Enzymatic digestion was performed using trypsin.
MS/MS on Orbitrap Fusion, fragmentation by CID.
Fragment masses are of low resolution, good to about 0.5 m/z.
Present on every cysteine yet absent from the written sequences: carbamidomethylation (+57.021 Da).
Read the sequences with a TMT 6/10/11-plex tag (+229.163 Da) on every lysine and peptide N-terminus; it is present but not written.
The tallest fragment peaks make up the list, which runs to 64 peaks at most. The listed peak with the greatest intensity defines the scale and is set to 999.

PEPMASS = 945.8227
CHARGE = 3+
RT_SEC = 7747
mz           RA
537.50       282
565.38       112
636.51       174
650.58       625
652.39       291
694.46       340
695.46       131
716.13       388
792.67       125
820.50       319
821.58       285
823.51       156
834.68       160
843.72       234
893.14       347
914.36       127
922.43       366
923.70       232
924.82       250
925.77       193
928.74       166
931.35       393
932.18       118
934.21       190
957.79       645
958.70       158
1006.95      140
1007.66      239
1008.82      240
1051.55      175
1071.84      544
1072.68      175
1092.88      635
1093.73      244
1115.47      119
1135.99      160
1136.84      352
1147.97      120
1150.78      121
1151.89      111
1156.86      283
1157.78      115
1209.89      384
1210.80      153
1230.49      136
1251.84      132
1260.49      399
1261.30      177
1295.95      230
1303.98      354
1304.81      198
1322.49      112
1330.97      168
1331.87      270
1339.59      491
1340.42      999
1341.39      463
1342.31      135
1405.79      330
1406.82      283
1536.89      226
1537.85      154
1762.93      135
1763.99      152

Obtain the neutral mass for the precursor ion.
2834.446 Da; that is (m/z − 1.00728) times 3.

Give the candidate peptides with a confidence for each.
1. STFSPAPRPEMPGTVEVESTFLAR (confidence 99%)

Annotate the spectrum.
[(957.79, "b16^2+"), (1092.88, "y20^2+"), (650.58, "b10^2+"), (1071.84, "b18^2+"), (1260.49, "y23^2+"), (716.13, "b11^2+"), (1209.89, "y22^2+"), (922.43, "y8"), (893.14, "b15^2+"), (694.46, "y6"), (1405.79, "y13"), (820.50, "b6"), (652.39, "b4"), (1406.82, "y13 isotope"), (1156.86, "b20-H2O^2+"), (537.50, "b8^2+"), (1008.82, "y18^2+"), (843.72, "b14^2+"), (1295.95, "b22^2+"), (1536.89, "y14"), (1051.55, "y9"), (1135.99, "y21^2+"), (834.68, "b14-H2O^2+ or y23-H2O^3+"), (823.51, "y7"), (1537.85, "y14 isotope"), (1763.99, "y16 isotope"), (1006.95, "b17^2+"), (1762.93, "y16"), (1251.84, "y11 or y23-NH3^2+"), (695.46, "y6 isotope"), (1150.78, "y10"), (1115.47, "b19^2+"), (565.38, "b3"), (1151.89, "y10 isotope")]

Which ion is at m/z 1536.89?
m/z 1536.89 is due to y14, that is, the last 14 residues (MPGTVEVESTFLAR), charge 1+.

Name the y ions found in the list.
y6, y7, y8, y9, y10, y13, y14, y16, y18, y20, y21, y22 and y23.

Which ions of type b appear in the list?
b3, b4, b6, b8, b10, b11, b14, b15, b16, b17, b18, b19 and b22.